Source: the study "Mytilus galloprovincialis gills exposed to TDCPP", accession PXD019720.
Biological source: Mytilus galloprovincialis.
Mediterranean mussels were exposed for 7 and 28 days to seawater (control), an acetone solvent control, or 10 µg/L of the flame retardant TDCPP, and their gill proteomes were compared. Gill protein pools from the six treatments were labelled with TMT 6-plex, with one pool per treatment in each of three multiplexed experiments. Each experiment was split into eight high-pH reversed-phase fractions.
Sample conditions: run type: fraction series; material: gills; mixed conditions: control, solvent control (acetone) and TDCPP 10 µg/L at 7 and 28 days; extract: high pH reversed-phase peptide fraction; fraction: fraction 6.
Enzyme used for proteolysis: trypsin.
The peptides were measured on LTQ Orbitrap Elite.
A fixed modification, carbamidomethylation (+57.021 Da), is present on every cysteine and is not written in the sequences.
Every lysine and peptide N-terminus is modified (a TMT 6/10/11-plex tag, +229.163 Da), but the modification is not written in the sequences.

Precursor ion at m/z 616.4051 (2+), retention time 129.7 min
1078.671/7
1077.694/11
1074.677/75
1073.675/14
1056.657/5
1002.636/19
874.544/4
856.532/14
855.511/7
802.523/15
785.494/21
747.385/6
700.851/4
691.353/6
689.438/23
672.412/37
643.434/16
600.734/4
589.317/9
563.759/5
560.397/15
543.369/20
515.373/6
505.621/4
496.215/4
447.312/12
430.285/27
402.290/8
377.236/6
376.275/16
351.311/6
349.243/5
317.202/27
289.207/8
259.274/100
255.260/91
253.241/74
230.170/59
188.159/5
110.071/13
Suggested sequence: SLIELAK
Assignment confidence: 99%
Modified residues: only the fixed ones | Elemental formula: C51[13C]8H104N10[15N]2O15 | Calculated monoisotopic mass: 1230.7953 Da | Precursor error: +0.3 ppm | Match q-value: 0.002 | Neutral mass: 1230.796 Da
Peak identities: 230.170 is tag ion; 289.207 is a1; 317.202 is b1; 376.275 is y1; 402.290 is a2; 430.285 is b2; 447.312 is y2; 515.373 is a3; 543.369 is b3; 560.397 is y3; 672.412 is b4; 689.438 is y4; 785.494 is b5; 802.523 is y5; 856.532 is b6